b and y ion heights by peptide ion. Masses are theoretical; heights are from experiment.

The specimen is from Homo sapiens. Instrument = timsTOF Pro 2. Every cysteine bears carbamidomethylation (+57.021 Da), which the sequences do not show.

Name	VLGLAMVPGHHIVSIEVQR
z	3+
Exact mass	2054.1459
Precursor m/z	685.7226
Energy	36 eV
Ion m/z	Abund %	Annotation
270.181	58	b(3)
402.246	25	y(3)
609.341	47	y(10)++
613.347	27	b(12)++
644.373	29	y(5)
684.411	3	b(7)
686.378	100	y(12)++
731.405	25	y(6)
735.912	36	y(13)++
801.433	33	y(14)++
830.473	22	y(7)
836.951	27	y(15)++
893.493	16	y(16)++
922.004	36	y(17)++
943.557	20	y(8)
978.546	47	y(18)++
1080.616	17	y(9)
1112.603	26	b(11)
1371.749	41	y(12)
//

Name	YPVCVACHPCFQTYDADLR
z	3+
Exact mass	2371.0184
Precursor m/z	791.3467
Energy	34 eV
Ion m/z	Abund %	Annotation
288.203	42	y(2)
474.267	52	y(4)
494.212	58	b(8)++
619.291	48	b(5)
693.311	83	y(11)++
760.318	43	b(12)++
761.841	48	y(12)++
810.841	70	b(13)++
853.405	48	y(7)
877.375	63	y(14)++
926.909	41	y(15)++
949.887	32	b(15)++
981.464	40	y(8)
987.418	36	b(8)
1006.924	100	y(16)++
1056.458	37	y(17)++
1104.985	59	y(18)++
1128.532	35	y(9)
1385.615	41	y(11)
//

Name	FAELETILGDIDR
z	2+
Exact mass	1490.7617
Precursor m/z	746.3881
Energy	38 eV
Ion m/z	Abund %	Annotation
290.146	25	y(2)
348.155	31	b(3)
403.230	32	y(3)
461.239	40	b(4)
518.257	11	y(4)
575.278	100	y(5)
590.282	14	b(5)
688.362	89	y(6)
691.330	27	b(6)
801.446	39	y(7)
902.494	55	y(8)
917.498	12	b(8)
974.519	24	b(9)
1031.537	66	y(9)
1144.621	15	y(10)
1273.663	6	y(11)
1344.701	17	y(12)
//

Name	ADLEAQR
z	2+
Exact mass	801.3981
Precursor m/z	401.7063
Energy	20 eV
Ion m/z	Abund %	Annotation
300.155	30	b(3)
374.215	7	y(3)
500.235	47	b(5)
503.257	100	y(4)
616.341	63	y(5)
731.368	49	y(6)
//

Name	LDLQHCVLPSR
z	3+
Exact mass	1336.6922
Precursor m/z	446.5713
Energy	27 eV
Ion m/z	Abund %	Annotation
359.204	26	y(3)
434.727	45	y(7)++
472.288	44	y(4)
555.298	70	y(9)++
571.356	89	y(5)
612.811	49	y(10)++
731.387	100	y(6)
767.350	54	b(6)
866.419	33	b(7)
868.446	37	y(7)
//

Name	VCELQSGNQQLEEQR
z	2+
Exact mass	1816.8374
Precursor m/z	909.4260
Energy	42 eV
Ion m/z	Abund %	Annotation
260.106	85	b(2)
389.149	50	b(3)
502.233	76	b(4)
561.263	89	y(4)
674.347	100	y(5)
888.388	54	b(8)
1044.507	62	y(8)
1101.528	67	y(9)
1188.560	38	y(10)
1257.589	67	b(11)
1316.619	37	y(11)
1429.703	49	y(12)
//

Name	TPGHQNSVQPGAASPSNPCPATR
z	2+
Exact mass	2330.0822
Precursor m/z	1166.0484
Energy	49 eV
Ion m/z	Abund %	Annotation
635.290	100	b(6)
701.340	83	y(6)
722.322	50	b(7)
815.383	69	y(7)
821.390	49	b(8)
949.449	60	b(9)
1157.537	69	y(11)
1228.574	39	y(12)
1382.648	9	y(14)
//